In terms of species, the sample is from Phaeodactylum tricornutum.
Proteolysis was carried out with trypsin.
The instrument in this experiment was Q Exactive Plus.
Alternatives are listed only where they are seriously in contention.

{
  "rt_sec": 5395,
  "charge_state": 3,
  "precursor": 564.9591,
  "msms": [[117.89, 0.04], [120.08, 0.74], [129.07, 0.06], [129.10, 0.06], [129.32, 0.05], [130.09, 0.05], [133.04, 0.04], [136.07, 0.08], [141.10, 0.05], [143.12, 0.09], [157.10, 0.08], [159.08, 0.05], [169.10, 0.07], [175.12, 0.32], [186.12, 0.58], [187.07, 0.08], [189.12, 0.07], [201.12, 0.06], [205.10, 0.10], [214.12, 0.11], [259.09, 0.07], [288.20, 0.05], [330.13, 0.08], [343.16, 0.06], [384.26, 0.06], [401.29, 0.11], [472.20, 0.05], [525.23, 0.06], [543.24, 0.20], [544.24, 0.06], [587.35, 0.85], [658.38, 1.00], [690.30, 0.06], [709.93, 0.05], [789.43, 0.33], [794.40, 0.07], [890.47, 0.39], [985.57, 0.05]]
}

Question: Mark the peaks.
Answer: 175.12 = y1; 288.20 = y2; 401.29 = y3; 587.35 = y5; 658.38 = y6; 789.43 = y7; 890.47 = y8; 214.12 = b2; 343.16 = b3; 472.20 = b4; 543.24 = b5; 690.30 = b6; 384.26 = y3-NH3; 525.23 = b5-H2O; 186.12 = a2; 129.07 = internal-AG; 159.08 = internal-GE-CO; 187.07 = internal-GE; 259.09 = internal-EE; 330.13 = internal-EEA; 120.08 = imm. F

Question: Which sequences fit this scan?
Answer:
#1 NVEEAFLTMAGELIR (prob. 0.99)

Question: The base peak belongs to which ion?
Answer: The ion at m/z 658.38 is y6, corresponding to the last 6 residues (AGELIR), charge 1+.